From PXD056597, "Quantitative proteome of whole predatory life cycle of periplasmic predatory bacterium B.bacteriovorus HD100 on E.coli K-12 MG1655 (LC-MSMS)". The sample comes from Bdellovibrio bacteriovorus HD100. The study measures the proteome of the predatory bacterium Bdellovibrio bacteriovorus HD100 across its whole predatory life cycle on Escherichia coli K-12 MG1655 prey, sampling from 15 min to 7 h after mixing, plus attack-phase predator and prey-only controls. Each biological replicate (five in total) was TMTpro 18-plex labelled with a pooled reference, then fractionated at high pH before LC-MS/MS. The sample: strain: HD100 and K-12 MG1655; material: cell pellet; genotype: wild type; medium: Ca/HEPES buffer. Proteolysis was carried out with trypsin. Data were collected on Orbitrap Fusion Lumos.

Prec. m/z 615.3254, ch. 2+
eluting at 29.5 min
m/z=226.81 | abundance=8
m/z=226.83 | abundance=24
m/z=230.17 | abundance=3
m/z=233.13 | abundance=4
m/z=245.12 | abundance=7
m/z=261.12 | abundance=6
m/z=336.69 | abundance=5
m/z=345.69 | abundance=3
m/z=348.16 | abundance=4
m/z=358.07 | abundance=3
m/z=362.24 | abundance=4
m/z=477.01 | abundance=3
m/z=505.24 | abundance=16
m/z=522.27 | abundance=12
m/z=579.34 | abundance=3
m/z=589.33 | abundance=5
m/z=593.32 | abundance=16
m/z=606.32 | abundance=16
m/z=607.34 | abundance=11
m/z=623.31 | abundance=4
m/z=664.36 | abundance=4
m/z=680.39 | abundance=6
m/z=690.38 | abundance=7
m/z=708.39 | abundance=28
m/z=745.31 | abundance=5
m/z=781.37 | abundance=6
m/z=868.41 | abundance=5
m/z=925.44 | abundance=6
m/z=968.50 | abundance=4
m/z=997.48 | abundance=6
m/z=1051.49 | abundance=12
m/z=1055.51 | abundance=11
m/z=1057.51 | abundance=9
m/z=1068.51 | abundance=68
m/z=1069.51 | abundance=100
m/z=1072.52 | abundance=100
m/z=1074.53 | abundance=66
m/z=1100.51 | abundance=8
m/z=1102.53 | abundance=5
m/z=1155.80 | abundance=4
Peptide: [TMTpro]-GSGTTPYSR (secure, 99%)
Chemical formula: C46[13C]7H85N13[15N]2O18 | Monoisotopic mass: 1228.6373 Da | Mass error: -0.8 ppm | Backbone bonds with an ion: 4 of 8 | Taxon: Bdellovibrio bacteriovorus | Precursor neutral mass: 1228.636 Da | Residues whose order the peaks leave open: S2-T4, P6-Y7, S8-R9
Ion assignments:
m/z=226.81 | abundance=8 | ion=unassigned
m/z=226.83 | abundance=24 | ion=unassigned
m/z=230.17 | abundance=3 | ion=unassigned
m/z=233.13 | abundance=4 | ion=unassigned
m/z=245.12 | abundance=7 | ion=y2-NH3
m/z=261.12 | abundance=6 | ion=unassigned
m/z=336.69 | abundance=5 | ion=unassigned
m/z=345.69 | abundance=3 | ion=unassigned
m/z=348.16 | abundance=4 | ion=PYS internal
m/z=358.07 | abundance=3 | ion=unassigned
m/z=362.24 | abundance=4 | ion=b1
m/z=477.01 | abundance=3 | ion=unassigned
m/z=505.24 | abundance=16 | ion=y4-NH3
m/z=522.27 | abundance=12 | ion=y4
m/z=579.34 | abundance=3 | ion=a4
m/z=589.33 | abundance=5 | ion=b4-H2O
m/z=593.32 | abundance=16 | ion=unassigned
m/z=606.32 | abundance=16 | ion=precursor-H2O++
m/z=607.34 | abundance=11 | ion=b4
m/z=623.31 | abundance=4 | ion=y5
m/z=664.36 | abundance=4 | ion=unassigned
m/z=680.39 | abundance=6 | ion=a5
m/z=690.38 | abundance=7 | ion=b5-H2O
m/z=708.39 | abundance=28 | ion=b5
m/z=745.31 | abundance=5 | ion=unassigned
m/z=781.37 | abundance=6 | ion=unassigned
m/z=868.41 | abundance=5 | ion=y8
m/z=925.44 | abundance=6 | ion=unassigned
m/z=968.50 | abundance=4 | ion=b7
m/z=997.48 | abundance=6 | ion=unassigned
m/z=1051.49 | abundance=12 | ion=unassigned
m/z=1055.51 | abundance=11 | ion=unassigned
m/z=1057.51 | abundance=9 | ion=unassigned
m/z=1068.51 | abundance=68 | ion=unassigned
m/z=1069.51 | abundance=100 | ion=unassigned
m/z=1072.52 | abundance=100 | ion=unassigned
m/z=1074.53 | abundance=66 | ion=unassigned
m/z=1100.51 | abundance=8 | ion=unassigned
m/z=1102.53 | abundance=5 | ion=unassigned
m/z=1155.80 | abundance=4 | ion=unassigned